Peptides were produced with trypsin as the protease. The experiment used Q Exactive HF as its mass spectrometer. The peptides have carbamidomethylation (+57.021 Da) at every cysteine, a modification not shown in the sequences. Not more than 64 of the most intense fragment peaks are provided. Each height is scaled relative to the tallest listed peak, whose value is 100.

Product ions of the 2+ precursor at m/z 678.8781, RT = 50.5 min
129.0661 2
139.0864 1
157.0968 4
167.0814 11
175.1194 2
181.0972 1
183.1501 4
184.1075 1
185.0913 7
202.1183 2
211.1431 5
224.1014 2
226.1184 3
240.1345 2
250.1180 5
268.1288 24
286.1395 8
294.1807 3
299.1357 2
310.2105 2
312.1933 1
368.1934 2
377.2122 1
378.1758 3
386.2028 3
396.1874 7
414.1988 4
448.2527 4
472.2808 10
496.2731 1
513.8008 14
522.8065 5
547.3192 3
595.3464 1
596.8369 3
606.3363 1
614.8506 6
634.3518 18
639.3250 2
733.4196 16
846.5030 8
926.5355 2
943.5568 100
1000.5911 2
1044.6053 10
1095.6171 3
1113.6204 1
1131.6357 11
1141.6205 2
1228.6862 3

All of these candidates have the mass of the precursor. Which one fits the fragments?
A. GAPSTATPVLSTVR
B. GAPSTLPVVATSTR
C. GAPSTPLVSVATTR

It is C, GAPSTPLVSVATTR.

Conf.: 99%
Ion assignments: 175.1194 [y_1]; 377.2122 [y_3]; 448.2527 [y_4]; 547.3192 [y_5]; 634.3518 [y_6]; 733.4196 [y_7]; 846.5030 [y_8]; 943.5568 [y_9]; 472.2808 [y_9²⁺]; 1044.6053 [y_10]; 522.8065 [y_10²⁺]; 1131.6357 [y_11]; 1228.6862 [y_12]; 614.8506 [y_12²⁺]; 129.0661 [b_2]; 226.1184 [b_3]; 414.1988 [b_5]; 926.5355 [y_9-NH3]; 513.8008 [y_10-H2O²⁺]; 1113.6204 [y_11-H2O]; 396.1874 [b_5-H2O]; 386.2028 [a_5]; 157.0968 [int PS-CO]; 167.0814 [int PS-H2O]; 183.1501 [int PL-CO]; 185.0913 [int PS]; 211.1431 [int PL]; 268.1288 [int PST-H2O]; 286.1395 [int PST]; 294.1807 [int TPL-H2O]; 310.2105 [int PLV]; 312.1933 [int TPL]; 496.2731 [int PSTPL]; 595.3464 [int PSTPLV]